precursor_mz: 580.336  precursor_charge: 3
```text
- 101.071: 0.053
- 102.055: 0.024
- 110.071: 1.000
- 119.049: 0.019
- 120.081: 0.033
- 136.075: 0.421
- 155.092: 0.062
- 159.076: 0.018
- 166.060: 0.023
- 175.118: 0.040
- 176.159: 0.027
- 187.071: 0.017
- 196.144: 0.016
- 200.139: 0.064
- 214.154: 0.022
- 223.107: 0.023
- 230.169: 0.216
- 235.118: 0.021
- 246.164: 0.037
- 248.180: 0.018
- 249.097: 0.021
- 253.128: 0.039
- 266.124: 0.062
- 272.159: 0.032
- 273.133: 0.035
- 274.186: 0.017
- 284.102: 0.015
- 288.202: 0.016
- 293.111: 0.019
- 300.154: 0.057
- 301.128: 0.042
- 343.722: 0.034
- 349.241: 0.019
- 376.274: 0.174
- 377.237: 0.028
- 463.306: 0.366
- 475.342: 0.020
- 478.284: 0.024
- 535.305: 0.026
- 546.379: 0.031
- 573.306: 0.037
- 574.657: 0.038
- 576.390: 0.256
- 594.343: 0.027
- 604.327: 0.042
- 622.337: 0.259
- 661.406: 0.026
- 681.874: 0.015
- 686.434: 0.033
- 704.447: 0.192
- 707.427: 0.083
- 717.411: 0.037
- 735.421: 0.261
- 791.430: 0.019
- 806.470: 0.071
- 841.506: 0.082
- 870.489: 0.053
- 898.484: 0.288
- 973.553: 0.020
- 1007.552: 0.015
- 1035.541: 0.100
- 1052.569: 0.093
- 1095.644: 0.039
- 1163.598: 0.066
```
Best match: (tmt)-FTGSIYHQISK(tmt)
Confidence in the match: confident, 99%
Modifications: a TMT 6/10/11-plex tag on the N-terminus and a TMT 6/10/11-plex tag on K11
Theoretical neutral mass: 1737.9820 Da
Bonds covered: 10 of 10
Source protein: Voltage-dependent anion-selective channel protein 2 (NEMVEDRAFT_v1g194326, A7SWS9)
Location: 191-201
Taxon: Nematostella vectensis
Observed mass: 1737.986 Da
Residues whose order the peaks leave open: none
Marked peaks: 101.071: imm Q, 110.071: imm H, 120.081: imm F, 136.075: imm Y, 159.076: internal TG, 230.169: cleaved tag, 266.124: internal HQ, 273.133: internal YH-CO, 301.128: internal YH, 343.722: y4-H2O²⁺, 349.241: a1, 376.274: y1, 377.237: b1, 463.306: y2, 478.284: b2, 535.305: b3, 574.657: parent-NH3³⁺, 576.390: y3, 594.343: a4, 604.327: b4-H2O, 622.337: b4, 681.874: y10²⁺, 686.434: y4-H2O, 704.447: y4, 707.427: a5, 717.411: b5-H2O, 735.421: b5, 841.506: y5, 870.489: a6, 898.484: b6, 1007.552: a7, 1035.541: b7, 1163.598: b8

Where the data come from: The sample was obtained from Nematostella vectensis. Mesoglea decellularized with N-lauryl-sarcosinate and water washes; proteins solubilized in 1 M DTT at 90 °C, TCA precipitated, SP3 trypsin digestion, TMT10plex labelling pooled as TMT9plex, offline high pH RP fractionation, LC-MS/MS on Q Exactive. The sample: material: decellularized mesoglea (extracellular matrix). For digestion, trypsin was used. Mass spectrometer used: Q Exactive.